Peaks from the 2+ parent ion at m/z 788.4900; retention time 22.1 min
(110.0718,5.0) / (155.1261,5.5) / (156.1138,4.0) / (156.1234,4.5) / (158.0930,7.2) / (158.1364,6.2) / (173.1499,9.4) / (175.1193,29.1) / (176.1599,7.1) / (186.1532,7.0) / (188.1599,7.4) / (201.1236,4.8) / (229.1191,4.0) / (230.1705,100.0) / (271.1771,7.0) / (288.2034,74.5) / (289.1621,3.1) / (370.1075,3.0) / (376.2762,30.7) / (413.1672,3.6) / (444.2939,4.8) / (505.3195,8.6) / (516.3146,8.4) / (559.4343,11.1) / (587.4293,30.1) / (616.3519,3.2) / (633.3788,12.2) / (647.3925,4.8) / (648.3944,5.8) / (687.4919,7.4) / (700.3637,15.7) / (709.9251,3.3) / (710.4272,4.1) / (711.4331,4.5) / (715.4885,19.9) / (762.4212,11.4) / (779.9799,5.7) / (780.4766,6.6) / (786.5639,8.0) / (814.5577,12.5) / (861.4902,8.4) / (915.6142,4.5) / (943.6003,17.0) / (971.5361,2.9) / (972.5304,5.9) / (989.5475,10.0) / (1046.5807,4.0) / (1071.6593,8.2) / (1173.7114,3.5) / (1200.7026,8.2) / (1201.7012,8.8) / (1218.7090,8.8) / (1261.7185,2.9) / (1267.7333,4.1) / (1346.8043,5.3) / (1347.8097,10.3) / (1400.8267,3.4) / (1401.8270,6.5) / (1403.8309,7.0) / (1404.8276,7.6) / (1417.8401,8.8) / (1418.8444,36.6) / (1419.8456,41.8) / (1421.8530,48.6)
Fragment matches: y1 = 376.2762, y2 = 505.3195, y3 = 633.3788, y4 = 762.4212, y5 = 861.4902, y6 = 989.5475, b1 = 587.4293, b2 = 715.4885, b3 = 814.5577, b4 = 943.6003, b5 = 1071.6593, b6 = 1200.7026, y3-NH3 = 616.3519, y6-H2O = 971.5361, y6-NH3 = 972.5304, a1 = 559.4343, a2 = 687.4919, a3 = 786.5639, p-NH3^2 = 779.9799, tag ion = 230.1705, p-NH3^2 iso1 = 780.4766, b6 iso1 = 1201.7012
Candidate: [TMT6plex]-K[TMT6plex]QVEQEK[TMT6plex]
How sure: 99%
Close rivals: none found
Precursor mass error: +3.4 ppm
Share of listed intensity explained: 43%
Bonds covered: 6 of 6
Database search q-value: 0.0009
Residues whose order the peaks leave open: none

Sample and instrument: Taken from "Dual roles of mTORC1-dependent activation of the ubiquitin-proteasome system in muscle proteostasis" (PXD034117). Derived from Mus musculus. The sample: material: skeletal muscle. Peptides were generated by digestion with trypsin. Acquisition was done on Q Exactive HF.